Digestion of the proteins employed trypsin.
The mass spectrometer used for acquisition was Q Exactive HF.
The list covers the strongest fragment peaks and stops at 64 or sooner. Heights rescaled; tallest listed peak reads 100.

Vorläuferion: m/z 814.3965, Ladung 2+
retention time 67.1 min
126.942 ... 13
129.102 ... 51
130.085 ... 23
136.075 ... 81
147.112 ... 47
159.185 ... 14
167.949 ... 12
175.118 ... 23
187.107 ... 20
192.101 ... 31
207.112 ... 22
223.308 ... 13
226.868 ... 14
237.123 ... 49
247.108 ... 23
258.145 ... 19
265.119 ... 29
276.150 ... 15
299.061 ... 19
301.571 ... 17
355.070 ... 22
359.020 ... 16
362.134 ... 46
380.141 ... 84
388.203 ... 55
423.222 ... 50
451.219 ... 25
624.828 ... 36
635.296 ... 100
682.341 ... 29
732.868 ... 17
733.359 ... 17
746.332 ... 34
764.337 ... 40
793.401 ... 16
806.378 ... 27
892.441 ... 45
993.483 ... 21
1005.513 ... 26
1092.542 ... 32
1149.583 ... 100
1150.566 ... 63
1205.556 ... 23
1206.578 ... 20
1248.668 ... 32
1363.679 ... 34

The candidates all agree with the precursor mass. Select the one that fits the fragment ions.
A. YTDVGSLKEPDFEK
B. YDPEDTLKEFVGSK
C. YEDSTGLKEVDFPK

Which one? A, YTDVGSLKEPDFEK.

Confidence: 99%
Marked peaks:
129.10: y1-H2O
130.09: y1-NH3
136.08: immonium Y
147.11: y1
237.12: a2
247.11: b2-H2O
258.15: y2-H2O
265.12: b2
276.15: y2
362.13: b3-H2O
380.14: b3
423.22: y3
624.83: y11 2+
635.30: y5
682.34: y12 2+
732.87: y13 2+
746.33: y6-H2O
764.34: y6
892.44: y7
993.48: b9
1005.51: y8
1092.54: y9
1149.58: y10
1205.56: b11
1248.67: y11
1363.68: y12